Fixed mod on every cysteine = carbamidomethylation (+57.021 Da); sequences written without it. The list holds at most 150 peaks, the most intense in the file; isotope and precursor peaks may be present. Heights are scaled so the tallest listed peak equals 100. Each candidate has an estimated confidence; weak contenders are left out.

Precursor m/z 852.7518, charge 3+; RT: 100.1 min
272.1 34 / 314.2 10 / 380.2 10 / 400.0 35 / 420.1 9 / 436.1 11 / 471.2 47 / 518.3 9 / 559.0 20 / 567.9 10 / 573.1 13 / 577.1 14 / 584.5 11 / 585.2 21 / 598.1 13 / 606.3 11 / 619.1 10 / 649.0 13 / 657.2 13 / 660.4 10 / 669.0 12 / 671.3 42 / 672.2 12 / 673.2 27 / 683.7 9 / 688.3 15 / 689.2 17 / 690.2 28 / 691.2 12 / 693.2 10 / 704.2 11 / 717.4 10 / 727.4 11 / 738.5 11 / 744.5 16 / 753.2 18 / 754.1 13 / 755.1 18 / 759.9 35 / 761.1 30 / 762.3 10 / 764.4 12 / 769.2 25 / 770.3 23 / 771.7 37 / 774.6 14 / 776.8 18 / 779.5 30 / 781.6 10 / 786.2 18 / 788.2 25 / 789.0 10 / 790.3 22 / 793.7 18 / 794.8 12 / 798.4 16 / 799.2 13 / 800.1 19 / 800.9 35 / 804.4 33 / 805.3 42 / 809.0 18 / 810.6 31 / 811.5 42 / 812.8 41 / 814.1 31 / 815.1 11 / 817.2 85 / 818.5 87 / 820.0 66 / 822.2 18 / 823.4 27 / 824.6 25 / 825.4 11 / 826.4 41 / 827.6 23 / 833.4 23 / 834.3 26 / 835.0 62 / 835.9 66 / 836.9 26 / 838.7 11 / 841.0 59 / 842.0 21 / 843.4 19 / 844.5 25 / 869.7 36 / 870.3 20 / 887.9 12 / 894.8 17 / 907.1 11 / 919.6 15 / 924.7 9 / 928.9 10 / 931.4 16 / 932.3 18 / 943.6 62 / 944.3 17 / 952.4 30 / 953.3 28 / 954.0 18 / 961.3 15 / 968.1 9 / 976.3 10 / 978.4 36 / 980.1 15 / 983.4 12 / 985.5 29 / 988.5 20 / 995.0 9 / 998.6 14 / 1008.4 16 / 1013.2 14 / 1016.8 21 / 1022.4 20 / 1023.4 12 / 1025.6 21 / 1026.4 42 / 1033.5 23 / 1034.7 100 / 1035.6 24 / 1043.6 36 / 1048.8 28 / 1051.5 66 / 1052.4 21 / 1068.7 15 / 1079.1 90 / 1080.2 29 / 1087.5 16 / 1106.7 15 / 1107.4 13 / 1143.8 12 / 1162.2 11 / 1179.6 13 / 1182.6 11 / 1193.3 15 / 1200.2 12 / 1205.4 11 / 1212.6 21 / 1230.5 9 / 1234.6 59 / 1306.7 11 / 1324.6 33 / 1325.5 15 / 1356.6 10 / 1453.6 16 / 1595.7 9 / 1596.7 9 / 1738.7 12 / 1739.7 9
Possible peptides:
* VADQYLDFVCLEDGLFSLAQPR (99%)
Modified residues: only the fixed ones; Elemental formula: C115H174N28O36S; Explained intensity: 26%; Residues the ladder does not order: V1-Y5, L6-D7, C10-L11, G14-L15, S17-L18, P21-R22
Peak assignments: 1034.7 b18-H2O²⁺, 1079.1 b19²⁺, 818.5 y7, 1051.5 b9, 943.6 b16²⁺, 471.2 y4, 805.3 b7, 671.3 y6, 869.7 b15²⁺, 1043.6 b18²⁺, 400.0 y3, 272.1 y2, 804.4 b14-H2O²⁺, 1324.6 b11, 952.4 b8, 1052.4 b9 M+1, 988.5 y9, 1453.6 b12, 1325.5 b11 M+1, 577.1 b5, 1738.7 b15, 672.2 y6 M+1, 727.4 b12²⁺, 1739.7 b15 M+1

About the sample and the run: Protease for the digest: trypsin. The technique used to fragment the peptides was CID. Expect fragment mass errors of up to 0.5 m/z.